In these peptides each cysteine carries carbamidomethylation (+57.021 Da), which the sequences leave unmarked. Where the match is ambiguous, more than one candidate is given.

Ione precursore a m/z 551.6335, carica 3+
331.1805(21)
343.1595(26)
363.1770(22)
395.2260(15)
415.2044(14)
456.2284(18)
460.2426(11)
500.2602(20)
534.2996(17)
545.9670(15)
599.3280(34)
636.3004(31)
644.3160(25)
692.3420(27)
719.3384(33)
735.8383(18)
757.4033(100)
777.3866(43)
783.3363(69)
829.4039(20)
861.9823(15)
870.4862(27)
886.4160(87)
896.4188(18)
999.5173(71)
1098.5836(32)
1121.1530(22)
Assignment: VENIVVIGHSACGGIK
P(correct): 90%
Modified residues: only the fixed ones; Theoretical neutral mass: 1651.8716 Da; Stretches of unproven order: V1-N3, S10-K16
Peak identities: 343.1595 b3, 415.2044 y8^2, 500.2602 y10^2, 545.9670 prec-17^3, 599.3280 y12^2, 692.3420 y7, 829.4039 y8, 886.4160 y9, 999.5173 y10, 1098.5836 y11

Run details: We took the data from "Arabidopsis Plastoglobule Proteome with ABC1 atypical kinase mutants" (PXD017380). Species sampled: Arabidopsis thaliana. Conditions of this sample: strain: Col-0; time: 2.5 weeks growth; medium: soil, 16 hour photoperiod. Protease for the digest: trypsin. Acquisition instrument: Q Exactive.